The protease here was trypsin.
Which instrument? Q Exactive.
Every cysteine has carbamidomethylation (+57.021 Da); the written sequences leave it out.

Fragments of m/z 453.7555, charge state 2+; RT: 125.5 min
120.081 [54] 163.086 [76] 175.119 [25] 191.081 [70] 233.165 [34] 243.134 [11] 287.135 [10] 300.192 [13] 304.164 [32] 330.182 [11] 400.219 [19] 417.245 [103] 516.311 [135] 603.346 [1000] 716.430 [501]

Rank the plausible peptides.
[Carbamyl]-FLSVLER
Reliability: high

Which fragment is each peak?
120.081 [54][immonium F] 163.086 [76][a_1] 175.119 [25][y_1] 191.081 [70][b_1] 233.165 [34][unassigned] 243.134 [11][int. LE] 287.135 [10][y_2-NH3] 300.192 [13][int. LSV] 304.164 [32][b_2] 330.182 [11][unassigned] 400.219 [19][y_3-NH3] 417.245 [103][y_3] 516.311 [135][y_4] 603.346 [1000][b_5] 716.430 [501][y_6]

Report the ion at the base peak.
m/z 603.346 = b_5; the first 5 residues (FLSVL), charge 1+.